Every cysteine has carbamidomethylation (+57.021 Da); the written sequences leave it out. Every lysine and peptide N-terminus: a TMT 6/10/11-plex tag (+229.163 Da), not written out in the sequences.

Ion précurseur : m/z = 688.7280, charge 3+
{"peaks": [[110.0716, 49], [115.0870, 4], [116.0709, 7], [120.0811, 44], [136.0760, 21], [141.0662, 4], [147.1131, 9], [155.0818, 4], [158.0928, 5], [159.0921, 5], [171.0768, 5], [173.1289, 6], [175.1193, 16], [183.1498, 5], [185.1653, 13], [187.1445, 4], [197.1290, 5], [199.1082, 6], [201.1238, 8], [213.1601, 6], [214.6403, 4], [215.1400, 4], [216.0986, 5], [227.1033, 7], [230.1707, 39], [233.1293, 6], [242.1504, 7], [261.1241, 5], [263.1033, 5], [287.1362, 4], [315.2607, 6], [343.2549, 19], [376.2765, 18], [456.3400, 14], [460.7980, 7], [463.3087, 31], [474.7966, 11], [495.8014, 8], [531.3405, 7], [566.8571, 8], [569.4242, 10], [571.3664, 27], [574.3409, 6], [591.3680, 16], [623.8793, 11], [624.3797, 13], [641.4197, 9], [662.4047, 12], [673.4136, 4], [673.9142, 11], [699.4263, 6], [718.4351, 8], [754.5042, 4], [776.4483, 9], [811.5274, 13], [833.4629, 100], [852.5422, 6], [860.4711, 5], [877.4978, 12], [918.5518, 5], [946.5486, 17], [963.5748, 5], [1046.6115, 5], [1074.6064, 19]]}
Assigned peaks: 376.2765 is y1 +K | 463.3087 is y2 +S | 591.3680 is y3 +Q | 662.4047 is y4 +A | 776.4483 is y5 +N | 877.4978 is y6 +T | 343.2549 is b1 +I | 456.3400 is b2 +I | 571.3664 is b3 +D | 718.4351 is b4 +F | 833.4629 is b5 +D | 946.5486 is b6 +L | 1074.6064 is b7 +Q | 574.3409 is y3-17 | 860.4711 is y6-17 | 315.2607 is a1 | 918.5518 is a6 | 1046.6115 is a7 | 187.1445 is int. IT-28 | 197.1290 is int. IT-18 | 215.1400 is int. IT | 216.0986 is int. TN | 242.1504 is int. LQ | 263.1033 is int. DF | 287.1362 is int. TNA | 120.0811 is Imm-F | 230.1707 is whole tag
Ranking:
* IIDFDLQITNAQSK [99%]
Modifications: only the fixed ones
Elemental formula: C87[13C]8H156N20[15N]2O28
Calculated mass: 2063.1669 Da
Mass error: -2.3 ppm
Matched intensity: 58%
Bonds covered: 13 of 13
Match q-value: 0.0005
From protein: Something that sticks like glue, isoform A (snama, Q9XZ21)
Observed mass: 2063.162 Da
Residues whose order the peaks leave open: none

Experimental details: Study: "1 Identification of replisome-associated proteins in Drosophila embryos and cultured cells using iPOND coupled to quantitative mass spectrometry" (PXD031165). The sample under study is from Drosophila melanogaster. Digestion protease: trypsin. Tandem mass spectra were obtained by HCD.